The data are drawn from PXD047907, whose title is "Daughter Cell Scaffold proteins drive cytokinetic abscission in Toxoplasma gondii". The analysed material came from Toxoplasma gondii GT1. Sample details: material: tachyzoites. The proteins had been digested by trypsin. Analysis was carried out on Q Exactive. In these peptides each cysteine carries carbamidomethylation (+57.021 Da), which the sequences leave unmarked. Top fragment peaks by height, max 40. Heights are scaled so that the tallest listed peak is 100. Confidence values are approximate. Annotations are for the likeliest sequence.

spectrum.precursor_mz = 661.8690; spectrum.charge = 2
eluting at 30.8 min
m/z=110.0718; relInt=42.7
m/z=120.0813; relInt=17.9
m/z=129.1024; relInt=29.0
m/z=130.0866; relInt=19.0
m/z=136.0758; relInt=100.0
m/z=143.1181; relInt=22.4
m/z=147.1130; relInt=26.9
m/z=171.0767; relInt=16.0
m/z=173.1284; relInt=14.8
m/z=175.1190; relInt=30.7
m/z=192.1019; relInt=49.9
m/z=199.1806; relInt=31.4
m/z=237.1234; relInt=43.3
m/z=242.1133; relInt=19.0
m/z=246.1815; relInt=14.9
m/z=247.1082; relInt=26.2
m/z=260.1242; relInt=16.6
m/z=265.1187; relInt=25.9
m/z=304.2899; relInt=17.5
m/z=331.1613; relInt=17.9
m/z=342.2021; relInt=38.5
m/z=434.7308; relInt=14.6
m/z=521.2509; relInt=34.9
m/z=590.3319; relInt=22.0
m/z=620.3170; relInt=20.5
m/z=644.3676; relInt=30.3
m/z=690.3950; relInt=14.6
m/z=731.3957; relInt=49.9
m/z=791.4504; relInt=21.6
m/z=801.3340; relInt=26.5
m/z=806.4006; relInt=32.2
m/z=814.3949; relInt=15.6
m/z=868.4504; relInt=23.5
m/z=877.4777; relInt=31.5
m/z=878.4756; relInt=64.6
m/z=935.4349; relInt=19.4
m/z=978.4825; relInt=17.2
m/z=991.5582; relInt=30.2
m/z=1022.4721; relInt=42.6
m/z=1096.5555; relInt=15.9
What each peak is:
ion	m/z
y(1) +K	147.1130
y(2) +V	246.1815
y(6)	644.3676
y(7) +S	731.3957
y(8) +H	868.4504
y(8)^2+	434.7308
y(10) +DL	1096.5555
b(3) +LID	342.2021
b(9)	978.4825
y(1)-H2O	129.1024
y(1)-NH3	130.0866
a(2)	199.1806
imm H	110.0718
Suggested sequence: LIDLHSPSDVVK (99%)
Molecular formula: C59H99N15O19
Theoretical neutral mass: 1321.7242 Da
Precursor error: -0.5 ppm
Cleavages seen: 8 of 11
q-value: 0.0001
Residues the ladder does not order: P7-D9